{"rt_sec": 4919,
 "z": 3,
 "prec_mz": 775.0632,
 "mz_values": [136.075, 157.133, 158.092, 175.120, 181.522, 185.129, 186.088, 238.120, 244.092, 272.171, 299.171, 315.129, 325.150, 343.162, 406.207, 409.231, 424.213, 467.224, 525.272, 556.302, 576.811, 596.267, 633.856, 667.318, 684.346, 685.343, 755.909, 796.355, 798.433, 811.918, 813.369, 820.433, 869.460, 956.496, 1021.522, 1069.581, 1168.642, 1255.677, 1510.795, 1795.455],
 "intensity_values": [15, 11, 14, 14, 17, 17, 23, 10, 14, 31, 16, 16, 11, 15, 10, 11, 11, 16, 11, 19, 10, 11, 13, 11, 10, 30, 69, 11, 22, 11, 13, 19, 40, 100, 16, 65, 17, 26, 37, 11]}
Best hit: LANANEAEPSASVISALEFHPR 99%
Modified residues: none | Matched intensity: 83% | Backbone bonds with an ion: 15 of 21 | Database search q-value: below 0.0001 | Protein's organism: Toxoplasma gondii | Neutral mass: 2322.168 Da | Residues whose order the peaks leave open: L1-A2, A4-A7, P9-A11
Fragment matches:
m/z 175.120: y1
m/z 272.171: y2
m/z 409.231: y3
m/z 556.302: y4
m/z 685.343: y5
m/z 798.433: y6
m/z 869.460: y7
m/z 956.496: y8
m/z 1069.581: y9
m/z 1168.642: y10
m/z 1255.677: y11
m/z 1510.795: y14
m/z 755.909: y14 2+
m/z 820.433: y15 2+
m/z 185.129: b2
m/z 299.171: b3
m/z 813.369: b8
m/z 158.092: y1-NH3
m/z 667.318: y5-H2O
m/z 811.918: y15-NH3 2+
m/z 467.224: b5-NH3
m/z 596.267: b6-NH3
m/z 796.355: b8-NH3
m/z 157.133: a2
m/z 186.088: int. AN
m/z 244.092: int. NE
m/z 315.129: int. ANE
m/z 343.162: int. PSAS

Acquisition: Source organism: Toxoplasma gondii ME49. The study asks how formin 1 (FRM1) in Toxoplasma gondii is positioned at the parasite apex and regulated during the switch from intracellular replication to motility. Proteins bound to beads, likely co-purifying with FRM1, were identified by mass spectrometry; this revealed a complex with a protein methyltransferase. The sample: strain: ME49; extract: in-gel tryptic digest. Proteins were proteolysed with trypsin. Run on Orbitrap Eclipse.